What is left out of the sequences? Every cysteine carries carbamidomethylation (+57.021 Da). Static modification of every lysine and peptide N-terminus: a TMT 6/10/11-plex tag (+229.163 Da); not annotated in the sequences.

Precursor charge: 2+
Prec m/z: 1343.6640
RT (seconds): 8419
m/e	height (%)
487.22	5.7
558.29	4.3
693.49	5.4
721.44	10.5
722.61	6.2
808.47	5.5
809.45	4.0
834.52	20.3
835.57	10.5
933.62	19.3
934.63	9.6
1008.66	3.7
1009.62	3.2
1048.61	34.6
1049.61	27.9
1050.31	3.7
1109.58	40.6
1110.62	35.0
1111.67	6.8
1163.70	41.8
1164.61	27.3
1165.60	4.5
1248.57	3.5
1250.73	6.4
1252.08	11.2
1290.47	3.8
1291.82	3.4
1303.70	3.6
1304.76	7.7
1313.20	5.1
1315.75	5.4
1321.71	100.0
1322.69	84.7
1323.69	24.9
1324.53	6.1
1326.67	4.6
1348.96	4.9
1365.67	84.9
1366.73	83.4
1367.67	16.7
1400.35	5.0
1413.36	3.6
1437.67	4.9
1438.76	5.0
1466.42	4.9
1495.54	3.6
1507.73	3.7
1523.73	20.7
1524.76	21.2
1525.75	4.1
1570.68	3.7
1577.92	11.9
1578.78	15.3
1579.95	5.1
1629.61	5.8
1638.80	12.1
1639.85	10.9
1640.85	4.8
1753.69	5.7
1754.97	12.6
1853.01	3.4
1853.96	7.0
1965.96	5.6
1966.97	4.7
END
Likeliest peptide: LSGAYLVDDSDPDTSLFINVCR
Posterior probability: 0.99
Elemental formula: C114[13C]4H185N28[15N]O40S; Theoretical neutral mass: 2685.3159 Da; Mass error: -0.9 ppm; Intensity explained: 79%; Backbone bonds with an ion: 12 of 21; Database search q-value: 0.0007; From protein: Cation-independent mannose-6-phosphate receptor (IGF2R, P11717); Position in protein: 192-213; Species: Homo sapiens; Neutral mass: 2685.313 Da
Ion assignments: b3+ at 487.22; b4+ at 558.29; a5+ at 693.49; b5+ at 721.44; b5+ 13C at 722.61; y6+ at 808.47; b6+ at 834.52; b6+ 13C at 835.57; b7+ at 933.62; b7+ 13C at 934.63; y8+ at 1008.66; b8+ at 1048.61; b8+ 13C at 1049.61; y9+ at 1109.58; y9+ 13C at 1110.62; b9+ at 1163.70; b9+ 13C at 1164.61; b10+ at 1250.73; y11-H2O+ at 1303.70; y11-NH3+ at 1304.76; y11+ at 1321.71; y11+ 13C at 1322.69; b11+ at 1365.67; b11+ 13C at 1366.73; y13+ at 1523.73; y13+ 13C at 1524.76; b13+ at 1577.92; y14+ at 1638.80; y14+ 13C at 1639.85; y15+ at 1753.69; y16+ at 1853.01; y17+ at 1965.96; y17+ 13C at 1966.97

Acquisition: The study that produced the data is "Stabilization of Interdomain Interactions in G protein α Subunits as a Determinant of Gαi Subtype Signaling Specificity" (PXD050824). Sample source (organism): Homo sapiens. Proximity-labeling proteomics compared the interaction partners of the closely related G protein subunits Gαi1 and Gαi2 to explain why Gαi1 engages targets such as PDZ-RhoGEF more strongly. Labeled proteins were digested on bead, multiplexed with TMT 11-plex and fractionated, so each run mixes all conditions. Cleavage enzyme: trypsin. How were the spectra acquired? On Orbitrap Fusion, using CID. MS2 resolution: low (0.5 m/z tolerance).